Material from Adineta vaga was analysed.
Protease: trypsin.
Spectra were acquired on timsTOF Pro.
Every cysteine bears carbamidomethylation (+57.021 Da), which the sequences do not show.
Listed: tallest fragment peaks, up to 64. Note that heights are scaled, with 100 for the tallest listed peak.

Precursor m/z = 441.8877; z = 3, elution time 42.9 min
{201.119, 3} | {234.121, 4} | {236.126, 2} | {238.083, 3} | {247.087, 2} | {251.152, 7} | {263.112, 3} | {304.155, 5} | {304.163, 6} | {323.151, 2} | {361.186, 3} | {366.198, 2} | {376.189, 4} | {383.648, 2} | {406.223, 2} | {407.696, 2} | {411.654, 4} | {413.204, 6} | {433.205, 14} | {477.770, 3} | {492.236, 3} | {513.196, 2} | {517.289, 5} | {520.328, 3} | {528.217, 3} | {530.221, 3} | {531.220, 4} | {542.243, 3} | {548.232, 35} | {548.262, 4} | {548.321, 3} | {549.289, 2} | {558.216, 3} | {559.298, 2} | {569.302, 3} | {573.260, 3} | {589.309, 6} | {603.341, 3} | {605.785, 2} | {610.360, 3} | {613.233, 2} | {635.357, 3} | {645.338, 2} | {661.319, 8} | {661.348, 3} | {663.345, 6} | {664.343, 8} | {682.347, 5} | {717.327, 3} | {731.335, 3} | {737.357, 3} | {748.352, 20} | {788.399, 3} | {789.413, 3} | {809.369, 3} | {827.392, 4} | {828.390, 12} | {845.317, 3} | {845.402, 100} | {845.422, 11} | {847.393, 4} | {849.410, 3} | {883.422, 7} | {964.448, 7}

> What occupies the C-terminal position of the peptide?
Arginine, i.e. R.

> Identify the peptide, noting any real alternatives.
DLLHPSIDEER (very strong)

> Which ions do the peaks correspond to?
y7 845.402, y4 548.232, y6 748.352, y3 433.205, y5 661.319, internal LH 251.152, y8-18 964.448, y2 304.163, internal PSID 413.204, b6 663.345, y7-18 827.392, y4-18 530.221, a6 635.357, b6-18 645.338

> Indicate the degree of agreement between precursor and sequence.
Theoretical m/z = 441.8895, thus error = -4.1 ppm.